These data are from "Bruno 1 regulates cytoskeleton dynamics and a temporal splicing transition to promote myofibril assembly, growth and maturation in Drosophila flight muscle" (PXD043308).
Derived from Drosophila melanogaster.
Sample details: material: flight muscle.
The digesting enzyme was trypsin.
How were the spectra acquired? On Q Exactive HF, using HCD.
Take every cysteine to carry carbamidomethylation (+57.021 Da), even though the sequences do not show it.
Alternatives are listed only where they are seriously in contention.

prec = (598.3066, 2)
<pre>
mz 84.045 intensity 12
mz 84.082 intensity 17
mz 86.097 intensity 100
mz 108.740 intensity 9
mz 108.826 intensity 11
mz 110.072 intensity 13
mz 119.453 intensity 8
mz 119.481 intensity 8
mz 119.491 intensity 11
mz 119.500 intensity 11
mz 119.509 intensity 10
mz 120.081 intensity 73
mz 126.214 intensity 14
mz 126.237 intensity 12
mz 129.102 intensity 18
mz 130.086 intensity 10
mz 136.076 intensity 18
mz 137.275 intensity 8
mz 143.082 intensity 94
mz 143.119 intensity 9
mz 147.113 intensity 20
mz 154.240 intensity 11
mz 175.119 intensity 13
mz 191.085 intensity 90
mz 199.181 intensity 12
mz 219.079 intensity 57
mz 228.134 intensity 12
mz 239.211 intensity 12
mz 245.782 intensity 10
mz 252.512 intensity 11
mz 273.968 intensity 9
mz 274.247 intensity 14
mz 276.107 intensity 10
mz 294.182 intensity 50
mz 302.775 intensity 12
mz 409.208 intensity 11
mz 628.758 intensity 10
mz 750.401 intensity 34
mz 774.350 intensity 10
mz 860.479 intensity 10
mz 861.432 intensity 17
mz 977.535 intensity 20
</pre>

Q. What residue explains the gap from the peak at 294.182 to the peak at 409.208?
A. The match is aspartate (D): gap 115.026, residue mass 115.027.

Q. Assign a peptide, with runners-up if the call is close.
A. SMVQDLLDFK - confident

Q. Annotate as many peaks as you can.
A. 147.113 = y(1) +K; 294.182 = y(2) +F; 409.208 = y(3) +D; 750.401 = y(6) +DLL; 977.535 = y(8) +VQ; 219.079 = b(2) +SM; 129.102 = y(1)-18; 130.086 = y(1)-17; 861.432 = y(7)-17; 191.085 = a(2); 228.134 = int(VQ); 84.045 = immonium Q-17; 84.082 = immonium K-17; 86.097 = immonium L/I; 120.081 = immonium F

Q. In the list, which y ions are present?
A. y1, y2, y3, y6 and y8.

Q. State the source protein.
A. Cullin-4A (Cul4, Q5BI50), residues 421 to 430.